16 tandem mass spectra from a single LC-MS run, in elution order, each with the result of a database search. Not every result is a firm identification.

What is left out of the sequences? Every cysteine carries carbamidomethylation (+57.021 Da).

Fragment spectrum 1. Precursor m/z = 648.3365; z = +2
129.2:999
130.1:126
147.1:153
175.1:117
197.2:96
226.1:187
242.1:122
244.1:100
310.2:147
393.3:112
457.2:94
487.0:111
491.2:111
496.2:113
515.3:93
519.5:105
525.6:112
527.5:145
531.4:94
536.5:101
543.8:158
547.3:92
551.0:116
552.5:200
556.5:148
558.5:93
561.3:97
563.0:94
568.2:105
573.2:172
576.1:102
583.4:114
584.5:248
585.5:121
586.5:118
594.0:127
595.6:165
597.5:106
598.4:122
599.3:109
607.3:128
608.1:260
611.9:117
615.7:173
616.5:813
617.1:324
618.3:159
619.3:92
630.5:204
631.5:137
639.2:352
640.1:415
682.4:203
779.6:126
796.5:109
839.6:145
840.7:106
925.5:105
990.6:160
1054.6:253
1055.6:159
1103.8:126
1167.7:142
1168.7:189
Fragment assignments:
129.2: y1-H2O
639.2: precursor-H2O^2+
1054.6: y8
584.5: y9^2+
682.4: y5
1055.6: y8 M+1
147.1: y1
310.2: y2
839.6: b7
1167.7: y9
242.1: b2
796.5: y6
925.5: y7
457.2: y3
Putative peptide: KLEENPKM[+15.9949]YK
Probability: 0.99
Modified residues: oxidation on M8 | Calculated monoisotopic mass: 1294.6591 Da | Taxon: Exaiptasia diaphana | Neutral mass: 1294.658 Da

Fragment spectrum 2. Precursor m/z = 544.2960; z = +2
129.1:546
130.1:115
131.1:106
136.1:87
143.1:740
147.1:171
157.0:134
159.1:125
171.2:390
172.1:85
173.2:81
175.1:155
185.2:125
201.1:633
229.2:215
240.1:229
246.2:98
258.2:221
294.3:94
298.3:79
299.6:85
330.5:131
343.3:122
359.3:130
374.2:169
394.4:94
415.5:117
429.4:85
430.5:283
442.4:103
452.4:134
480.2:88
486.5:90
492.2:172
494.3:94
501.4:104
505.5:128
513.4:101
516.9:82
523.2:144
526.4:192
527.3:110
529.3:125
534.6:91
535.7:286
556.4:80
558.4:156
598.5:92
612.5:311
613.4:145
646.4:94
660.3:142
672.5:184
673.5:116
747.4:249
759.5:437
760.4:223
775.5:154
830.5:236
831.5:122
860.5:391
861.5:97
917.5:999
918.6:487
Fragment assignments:
917.5: y9
143.1: a2
918.6: y9 M+1
759.5: y7
171.2: b2
830.5: y8
240.1: b3-H2O
760.4: y7 M+1
258.2: b3
229.2: y2-NH3
672.5: y6
558.4: y5
175.1: y1
359.3: y3
831.5: y8 M+1
246.2: y2
Putative peptide: AVSASNQALAR
Probability: 0.99
Modified residues: none | Calculated monoisotopic mass: 1086.5782 Da | Taxon: Exaiptasia diaphana | Neutral mass: 1086.577 Da

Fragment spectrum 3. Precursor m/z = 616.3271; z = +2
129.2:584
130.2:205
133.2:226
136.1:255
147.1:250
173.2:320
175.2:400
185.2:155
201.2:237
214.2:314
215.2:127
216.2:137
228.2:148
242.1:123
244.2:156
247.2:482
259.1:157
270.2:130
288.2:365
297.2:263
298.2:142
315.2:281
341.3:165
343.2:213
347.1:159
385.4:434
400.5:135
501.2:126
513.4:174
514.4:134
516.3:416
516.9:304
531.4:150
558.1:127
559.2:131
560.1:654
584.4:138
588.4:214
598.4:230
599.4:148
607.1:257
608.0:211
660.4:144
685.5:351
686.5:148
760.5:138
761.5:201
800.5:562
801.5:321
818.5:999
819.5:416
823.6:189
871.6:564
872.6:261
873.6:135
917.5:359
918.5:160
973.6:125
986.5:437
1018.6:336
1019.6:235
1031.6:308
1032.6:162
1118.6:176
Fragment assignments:
560.1: y10^2+
871.6: y8
800.5: y7
385.4: y3
516.3: y9^2+
175.2: y1
288.2: y2
685.5: y6
801.5: y7 M+1
173.2: a2
1031.6: y9
872.6: y8 M+1
201.2: b2
343.2: b3-H2O
1118.6: y10
513.4: y4
1032.6: y9 M+1
686.5: y6 M+1
270.2: y2-H2O
Putative peptide: LSCADATKPLR
Probability: 0.99
Modified residues: only the fixed ones | Calculated monoisotopic mass: 1230.6391 Da | Taxon: Exaiptasia diaphana | Neutral mass: 1230.640 Da

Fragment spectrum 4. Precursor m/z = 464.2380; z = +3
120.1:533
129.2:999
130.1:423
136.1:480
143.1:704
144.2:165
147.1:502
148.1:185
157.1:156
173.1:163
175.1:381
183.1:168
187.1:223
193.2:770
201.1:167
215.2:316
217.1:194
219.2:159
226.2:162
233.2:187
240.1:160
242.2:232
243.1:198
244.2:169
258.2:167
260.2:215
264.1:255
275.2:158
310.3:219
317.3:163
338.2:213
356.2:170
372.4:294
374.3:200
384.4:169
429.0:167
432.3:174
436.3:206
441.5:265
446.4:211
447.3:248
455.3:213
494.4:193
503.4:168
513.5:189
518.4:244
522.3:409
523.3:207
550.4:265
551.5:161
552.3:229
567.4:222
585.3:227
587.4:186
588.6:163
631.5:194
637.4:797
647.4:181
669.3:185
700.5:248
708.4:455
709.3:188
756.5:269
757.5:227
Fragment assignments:
129.2: y1-H2O
120.1: Imm-F
147.1: y1
136.1: Imm-Y
447.3: y3
518.4: y4
567.4: y9^2+
310.3: y2
338.2: b3-NH3
631.5: b5
647.4: y5
258.2: b2
240.1: b2-H2O
Putative peptide: KEPFELEAHYK
Probability: 0.90
Modified residues: none | Calculated monoisotopic mass: 1389.6929 Da | Taxon: Exaiptasia diaphana | Neutral mass: 1389.692 Da

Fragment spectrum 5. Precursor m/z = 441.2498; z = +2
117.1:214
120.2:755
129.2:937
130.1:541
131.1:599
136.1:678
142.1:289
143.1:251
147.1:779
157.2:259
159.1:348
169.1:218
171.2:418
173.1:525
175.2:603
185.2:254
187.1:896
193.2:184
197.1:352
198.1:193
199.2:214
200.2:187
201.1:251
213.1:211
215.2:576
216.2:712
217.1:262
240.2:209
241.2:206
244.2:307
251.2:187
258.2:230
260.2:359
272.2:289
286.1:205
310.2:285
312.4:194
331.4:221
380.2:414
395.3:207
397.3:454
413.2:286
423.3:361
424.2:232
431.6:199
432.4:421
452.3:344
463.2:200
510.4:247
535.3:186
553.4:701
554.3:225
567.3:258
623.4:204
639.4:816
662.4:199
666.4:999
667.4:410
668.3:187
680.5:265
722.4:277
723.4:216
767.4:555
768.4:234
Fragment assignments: no ion series assigned
Putative peptide: not identified
Neutral mass: 880.485 Da

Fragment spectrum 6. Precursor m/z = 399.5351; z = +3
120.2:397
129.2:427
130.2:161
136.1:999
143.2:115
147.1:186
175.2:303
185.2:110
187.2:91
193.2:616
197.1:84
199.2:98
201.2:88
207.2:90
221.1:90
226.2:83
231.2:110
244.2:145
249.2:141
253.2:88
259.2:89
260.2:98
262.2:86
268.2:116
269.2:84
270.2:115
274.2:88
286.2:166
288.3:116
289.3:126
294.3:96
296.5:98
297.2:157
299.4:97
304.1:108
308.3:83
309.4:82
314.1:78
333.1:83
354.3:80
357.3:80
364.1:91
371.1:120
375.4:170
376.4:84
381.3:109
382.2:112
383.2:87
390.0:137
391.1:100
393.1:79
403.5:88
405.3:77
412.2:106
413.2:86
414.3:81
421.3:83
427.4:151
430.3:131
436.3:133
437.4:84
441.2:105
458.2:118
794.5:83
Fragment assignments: no ion series assigned
Putative peptide: not identified
Neutral mass: 1195.583 Da

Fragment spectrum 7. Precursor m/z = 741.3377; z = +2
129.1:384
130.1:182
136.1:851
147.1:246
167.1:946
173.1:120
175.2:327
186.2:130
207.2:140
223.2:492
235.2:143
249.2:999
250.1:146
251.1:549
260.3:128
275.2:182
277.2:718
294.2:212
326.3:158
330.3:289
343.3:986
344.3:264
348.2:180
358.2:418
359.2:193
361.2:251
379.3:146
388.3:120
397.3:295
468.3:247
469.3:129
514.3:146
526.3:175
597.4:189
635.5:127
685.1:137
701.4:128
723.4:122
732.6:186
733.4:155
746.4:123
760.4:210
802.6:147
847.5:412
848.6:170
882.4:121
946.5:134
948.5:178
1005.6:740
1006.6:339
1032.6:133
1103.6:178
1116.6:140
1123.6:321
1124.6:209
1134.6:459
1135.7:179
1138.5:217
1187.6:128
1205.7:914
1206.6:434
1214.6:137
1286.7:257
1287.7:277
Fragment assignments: no ion series assigned
Putative peptide: not identified
Neutral mass: 1480.661 Da

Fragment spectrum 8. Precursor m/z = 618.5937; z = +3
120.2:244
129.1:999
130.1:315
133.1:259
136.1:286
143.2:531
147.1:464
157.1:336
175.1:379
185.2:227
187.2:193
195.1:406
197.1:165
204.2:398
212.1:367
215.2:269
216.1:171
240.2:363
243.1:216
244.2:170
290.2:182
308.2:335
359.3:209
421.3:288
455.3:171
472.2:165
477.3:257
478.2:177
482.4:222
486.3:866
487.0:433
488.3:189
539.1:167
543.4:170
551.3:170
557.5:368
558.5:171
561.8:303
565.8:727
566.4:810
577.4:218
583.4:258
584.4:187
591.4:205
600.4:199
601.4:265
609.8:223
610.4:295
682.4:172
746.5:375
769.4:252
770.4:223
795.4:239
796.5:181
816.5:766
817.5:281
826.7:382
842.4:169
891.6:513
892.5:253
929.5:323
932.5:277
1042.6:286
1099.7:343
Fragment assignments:
129.1: y1-H2O
147.1: y1
826.7: y14^2+
175.1: a2
746.5: y13^2+
136.1: Imm-Y
932.5: y7
477.3: y4
769.4: y6 or b13^2+
609.8: y10^2+
543.4: b10^2+
Putative peptide: SDCSGEASKYYECAVK
Probability: 0.90
Modified residues: only the fixed ones | Calculated monoisotopic mass: 1852.7608 Da | Taxon: Exaiptasia diaphana | Neutral mass: 1852.759 Da

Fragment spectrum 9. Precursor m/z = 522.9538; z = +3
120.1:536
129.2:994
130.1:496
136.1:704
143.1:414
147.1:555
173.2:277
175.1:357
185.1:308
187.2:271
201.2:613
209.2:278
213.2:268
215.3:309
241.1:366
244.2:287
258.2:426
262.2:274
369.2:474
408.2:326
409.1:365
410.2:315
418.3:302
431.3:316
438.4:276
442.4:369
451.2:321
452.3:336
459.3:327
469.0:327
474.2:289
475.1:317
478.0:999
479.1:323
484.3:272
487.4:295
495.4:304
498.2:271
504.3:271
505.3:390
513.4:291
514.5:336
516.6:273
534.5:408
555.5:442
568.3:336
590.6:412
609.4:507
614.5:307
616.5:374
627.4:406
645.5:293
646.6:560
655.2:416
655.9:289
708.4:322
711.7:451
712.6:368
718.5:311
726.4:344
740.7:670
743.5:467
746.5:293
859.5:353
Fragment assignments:
740.7: y13^2+
147.1: y1
555.5: y9^2+
258.2: b3
655.2: y11^2+
859.5: y7
708.4: b7
746.5: y6
244.2: y2-H2O
262.2: y2
Putative peptide: SGLEAHIIEQVKDK
Probability: 0.99
Modified residues: none | Calculated monoisotopic mass: 1565.8413 Da | Taxon: Exaiptasia diaphana | Neutral mass: 1565.840 Da

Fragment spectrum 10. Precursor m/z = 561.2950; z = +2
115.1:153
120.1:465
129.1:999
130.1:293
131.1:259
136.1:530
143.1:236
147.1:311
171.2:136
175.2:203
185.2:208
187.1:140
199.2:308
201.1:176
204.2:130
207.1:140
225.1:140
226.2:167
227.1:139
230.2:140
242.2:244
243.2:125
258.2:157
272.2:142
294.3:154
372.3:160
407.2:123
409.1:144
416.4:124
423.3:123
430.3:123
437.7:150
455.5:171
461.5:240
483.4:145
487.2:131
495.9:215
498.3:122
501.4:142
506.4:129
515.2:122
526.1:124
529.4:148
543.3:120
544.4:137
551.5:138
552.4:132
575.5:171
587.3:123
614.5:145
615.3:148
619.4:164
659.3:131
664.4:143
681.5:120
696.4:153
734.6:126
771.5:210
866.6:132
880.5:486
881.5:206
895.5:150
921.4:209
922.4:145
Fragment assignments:
129.1: y1-H2O
880.5: y7
120.1: Imm-F
147.1: y1
242.2: b2
881.5: y7 M+1
294.3: y2
664.4: y5
225.1: b2-NH3
551.5: y4
423.3: y3
681.5: b6-H2O
Putative peptide: LQTDIQEFK
Probability: 0.95
Modified residues: none | Calculated monoisotopic mass: 1120.5764 Da | Neutral mass: 1120.575 Da

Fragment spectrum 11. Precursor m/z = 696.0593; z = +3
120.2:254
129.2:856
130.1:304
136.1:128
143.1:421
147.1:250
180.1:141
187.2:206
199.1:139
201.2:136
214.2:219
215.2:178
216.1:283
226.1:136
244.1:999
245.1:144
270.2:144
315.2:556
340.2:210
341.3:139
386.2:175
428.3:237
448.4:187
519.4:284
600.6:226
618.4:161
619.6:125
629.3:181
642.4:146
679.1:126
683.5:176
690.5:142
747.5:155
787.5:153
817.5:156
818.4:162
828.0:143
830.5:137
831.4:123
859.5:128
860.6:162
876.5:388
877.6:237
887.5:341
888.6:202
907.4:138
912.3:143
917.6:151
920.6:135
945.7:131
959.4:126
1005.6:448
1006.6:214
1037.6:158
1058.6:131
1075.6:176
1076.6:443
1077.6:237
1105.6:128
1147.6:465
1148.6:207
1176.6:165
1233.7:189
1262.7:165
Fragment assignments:
129.2: y1-H2O
315.2: y3-H2O
887.5: b9
120.2: Imm-F
147.1: y1
600.6: y11^2+
214.2: b2
888.6: b9 M+1
629.3: y12^2+
683.5: b7
818.4: y7
917.6: y8
828.0: b16^2+
830.5: b8
859.5: a9
Putative peptide: GRLGVTVFGPGKVEQEVSVK
Probability: 0.95
Modified residues: none | Calculated monoisotopic mass: 2085.1582 Da | Taxon: Exaiptasia diaphana | Neutral mass: 2085.156 Da

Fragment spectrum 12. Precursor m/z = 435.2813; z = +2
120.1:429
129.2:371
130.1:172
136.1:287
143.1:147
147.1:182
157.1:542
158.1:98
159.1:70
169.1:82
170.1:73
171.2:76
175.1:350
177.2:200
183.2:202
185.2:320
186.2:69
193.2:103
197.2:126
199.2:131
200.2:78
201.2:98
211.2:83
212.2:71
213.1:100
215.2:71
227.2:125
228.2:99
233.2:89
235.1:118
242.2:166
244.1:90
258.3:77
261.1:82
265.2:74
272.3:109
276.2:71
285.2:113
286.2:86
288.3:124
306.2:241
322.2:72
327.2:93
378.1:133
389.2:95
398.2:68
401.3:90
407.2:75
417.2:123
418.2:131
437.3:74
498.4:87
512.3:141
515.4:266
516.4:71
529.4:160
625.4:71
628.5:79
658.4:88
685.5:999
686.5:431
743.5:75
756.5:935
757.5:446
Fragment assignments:
685.5: y6
756.5: y7
157.1: a2 or y1-H2O
757.5: y7 M+1
686.5: y6 M+1
175.1: y1
185.2: b2
515.4: y4
242.2: b3
288.3: y2
401.3: y3
498.4: y4-NH3
628.5: y5
258.3: y4^2+
516.4: y4 M+1
Putative peptide: IAGLNLIR
Probability: 0.95
Modified residues: none | Calculated monoisotopic mass: 868.5494 Da | Neutral mass: 868.548 Da

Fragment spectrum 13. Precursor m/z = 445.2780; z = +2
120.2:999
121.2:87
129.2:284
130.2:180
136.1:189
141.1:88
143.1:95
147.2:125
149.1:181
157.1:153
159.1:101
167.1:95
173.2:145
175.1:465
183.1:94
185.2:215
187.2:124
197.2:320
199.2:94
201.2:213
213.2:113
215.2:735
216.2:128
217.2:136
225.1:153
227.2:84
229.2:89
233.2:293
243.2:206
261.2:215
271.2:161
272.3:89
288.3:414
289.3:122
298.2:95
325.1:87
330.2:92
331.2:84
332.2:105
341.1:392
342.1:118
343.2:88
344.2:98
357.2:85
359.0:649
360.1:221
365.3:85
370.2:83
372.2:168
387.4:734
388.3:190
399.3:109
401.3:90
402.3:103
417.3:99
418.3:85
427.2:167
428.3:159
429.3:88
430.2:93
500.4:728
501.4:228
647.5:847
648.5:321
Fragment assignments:
120.2: Imm-F
647.5: y5
215.2: a2
387.4: y3
500.4: y4
175.1: y1
288.3: y2
648.5: y5 M+1
501.4: y4 M+1
243.2: b2
388.3: y3 M+1
372.2: b3-H2O
271.2: y2-NH3
225.1: b2-H2O
157.1: y1-H2O
Putative peptide: ELFLVLR
Probability: 0.90
Modified residues: none | Calculated monoisotopic mass: 888.5433 Da | Taxon: Exaiptasia diaphana | Neutral mass: 888.541 Da

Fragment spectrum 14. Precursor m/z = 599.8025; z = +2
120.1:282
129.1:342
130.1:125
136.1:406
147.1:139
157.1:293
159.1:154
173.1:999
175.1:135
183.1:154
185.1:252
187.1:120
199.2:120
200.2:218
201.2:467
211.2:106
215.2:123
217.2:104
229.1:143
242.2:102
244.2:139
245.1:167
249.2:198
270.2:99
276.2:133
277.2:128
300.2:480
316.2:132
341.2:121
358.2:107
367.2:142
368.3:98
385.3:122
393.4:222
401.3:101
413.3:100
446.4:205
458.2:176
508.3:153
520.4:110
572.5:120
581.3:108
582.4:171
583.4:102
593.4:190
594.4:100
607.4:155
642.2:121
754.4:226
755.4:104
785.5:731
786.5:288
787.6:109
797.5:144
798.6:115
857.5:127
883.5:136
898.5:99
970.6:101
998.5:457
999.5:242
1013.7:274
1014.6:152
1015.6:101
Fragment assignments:
173.1: a2
201.2: b2
998.5: y8
129.1: y1-H2O
120.1: Imm-F
999.5: y8 M+1
754.4: y6
607.4: y5
183.1: b2-H2O
508.3: y4
147.1: y1
883.5: y7
316.2: b3
755.4: y6 M+1
Putative peptide: SLDEFVDFVK
Probability: 0.99
Modified residues: none | Calculated monoisotopic mass: 1197.5918 Da | Taxon: Exaiptasia diaphana | Neutral mass: 1197.590 Da

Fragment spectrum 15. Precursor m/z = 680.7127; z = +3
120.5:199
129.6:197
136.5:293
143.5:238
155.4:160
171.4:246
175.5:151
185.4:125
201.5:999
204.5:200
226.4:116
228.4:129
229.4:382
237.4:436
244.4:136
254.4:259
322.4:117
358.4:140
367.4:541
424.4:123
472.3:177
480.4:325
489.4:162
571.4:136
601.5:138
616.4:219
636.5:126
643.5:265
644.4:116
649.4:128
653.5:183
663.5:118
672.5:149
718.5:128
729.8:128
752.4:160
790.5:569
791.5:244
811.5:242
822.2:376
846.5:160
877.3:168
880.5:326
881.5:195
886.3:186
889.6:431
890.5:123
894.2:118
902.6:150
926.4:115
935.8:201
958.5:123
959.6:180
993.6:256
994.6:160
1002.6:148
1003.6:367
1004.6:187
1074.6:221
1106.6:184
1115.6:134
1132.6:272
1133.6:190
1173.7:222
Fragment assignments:
822.2: y15^2+
616.4: y6
935.8: y17^2+
886.3: y16^2+
846.5: b16^2+
752.4: b14-H2O^2+
672.5: y12^2+
1002.6: y9
1115.6: y10
Putative peptide: AVVQSLVDLLKEEPGIDSK
Probability: 0.40
Other contenders: anything else (0.60)
Neutral mass: 2039.116 Da

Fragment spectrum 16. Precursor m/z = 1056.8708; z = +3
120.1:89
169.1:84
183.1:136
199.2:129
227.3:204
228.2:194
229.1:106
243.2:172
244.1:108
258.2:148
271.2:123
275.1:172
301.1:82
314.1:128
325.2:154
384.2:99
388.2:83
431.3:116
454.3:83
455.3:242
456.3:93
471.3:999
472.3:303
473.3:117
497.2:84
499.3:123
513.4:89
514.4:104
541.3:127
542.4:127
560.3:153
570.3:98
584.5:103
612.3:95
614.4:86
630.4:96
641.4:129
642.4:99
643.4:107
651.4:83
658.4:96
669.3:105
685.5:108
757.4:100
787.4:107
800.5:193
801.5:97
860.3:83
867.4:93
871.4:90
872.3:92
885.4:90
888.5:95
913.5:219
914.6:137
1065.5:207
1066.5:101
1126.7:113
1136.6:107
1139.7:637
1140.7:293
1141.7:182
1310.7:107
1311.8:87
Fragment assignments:
471.3: y4
1139.7: y10
472.3: y4 M+1
1140.7: y10 M+1
913.5: y8
800.5: y7
275.1: y2
325.2: b3
914.6: y8 M+1
641.4: b6-NH3
541.3: b5-H2O
685.5: y6
787.4: b7
1310.7: y12
584.5: y5
384.2: a4
570.3: y10^2+
801.5: y7 M+1
658.4: b6
630.4: a6
888.5: b8
871.4: b8-NH3
120.1: Imm-F
1311.8: y12 M+1
454.3: y4-NH3
Putative peptide: LNPSFVETIESGQDILDGNPELDTLPVQK
Probability: 0.90
Modified residues: none | Calculated monoisotopic mass: 3167.5874 Da | Taxon: Exaiptasia diaphana | Neutral mass: 3167.591 Da

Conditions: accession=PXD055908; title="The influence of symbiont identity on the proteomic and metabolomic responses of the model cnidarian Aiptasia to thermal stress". Sample origin: Exaiptasia diaphana. Host fraction separated from symbionts by centrifugation, freeze-dried; proteins from metabolite-extraction pellet by filter-aided prep (SDC, reduction, alkylation, trypsin), C18 desalting; nanoLC C18 gradient, Orbitrap Fusion Lumos DDA top-20 HCD, ion-trap MS2. Experimental condition: material: host tissue fraction (symbionts removed). The enzyme used for digestion was trypsin. Instrument: Orbitrap Fusion Lumos (fragmentation by HCD). Low-resolution MS/MS; allow 0.5 m/z on fragment masses.